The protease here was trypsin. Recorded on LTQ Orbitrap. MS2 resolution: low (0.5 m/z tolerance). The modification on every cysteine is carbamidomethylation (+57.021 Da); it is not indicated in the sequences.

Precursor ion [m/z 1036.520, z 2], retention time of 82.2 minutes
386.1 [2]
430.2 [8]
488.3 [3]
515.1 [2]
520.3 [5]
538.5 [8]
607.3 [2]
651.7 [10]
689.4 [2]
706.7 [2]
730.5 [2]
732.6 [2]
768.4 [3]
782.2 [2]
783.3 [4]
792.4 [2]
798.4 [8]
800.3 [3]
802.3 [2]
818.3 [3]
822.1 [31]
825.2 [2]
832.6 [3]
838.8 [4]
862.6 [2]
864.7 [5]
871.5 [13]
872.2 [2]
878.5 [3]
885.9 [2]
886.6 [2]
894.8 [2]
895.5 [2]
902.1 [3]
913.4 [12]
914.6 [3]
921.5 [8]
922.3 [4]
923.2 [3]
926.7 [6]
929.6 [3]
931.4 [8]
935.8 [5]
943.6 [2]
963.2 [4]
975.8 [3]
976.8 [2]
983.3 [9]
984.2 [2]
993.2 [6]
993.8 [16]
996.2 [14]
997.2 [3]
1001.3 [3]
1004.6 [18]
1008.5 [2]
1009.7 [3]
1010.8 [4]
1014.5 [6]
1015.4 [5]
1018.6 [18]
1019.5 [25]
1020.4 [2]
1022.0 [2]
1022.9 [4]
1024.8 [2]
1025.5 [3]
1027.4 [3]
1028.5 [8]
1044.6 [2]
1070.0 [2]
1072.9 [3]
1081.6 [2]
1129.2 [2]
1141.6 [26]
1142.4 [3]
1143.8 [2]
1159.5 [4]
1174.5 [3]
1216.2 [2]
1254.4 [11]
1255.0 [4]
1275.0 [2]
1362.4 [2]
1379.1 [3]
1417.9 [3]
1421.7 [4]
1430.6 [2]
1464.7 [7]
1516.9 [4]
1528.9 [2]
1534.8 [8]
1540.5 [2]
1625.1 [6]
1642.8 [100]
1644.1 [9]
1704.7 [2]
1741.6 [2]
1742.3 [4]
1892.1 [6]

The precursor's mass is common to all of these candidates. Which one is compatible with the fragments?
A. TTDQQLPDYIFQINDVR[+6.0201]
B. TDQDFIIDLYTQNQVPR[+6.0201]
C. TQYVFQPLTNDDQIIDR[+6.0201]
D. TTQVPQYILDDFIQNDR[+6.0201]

Answer: D
In terms of matched b and y ions, the counts are 3 for A, 3 for B, 3 for C and 23 for D.

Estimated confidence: very strong
Ion assignments:
1642.8 y_13+
822.1 y_13++
1141.6 y_9+ or b_10-H2O+
871.5 y_14++
913.4 y_7+
1254.4 y_10+
651.7 y_5+
798.4 y_6+
538.5 y_4+
1028.5 y_8+
931.4 b_8+
430.2 b_4+
1534.8 b_13+
520.3 y_4-H2O+
1159.5 b_10+
1421.7 b_12+
1417.9 y_11+
818.3 b_7+
800.3 b_7-H2O+
895.5 y_7-H2O+
1044.6 b_9+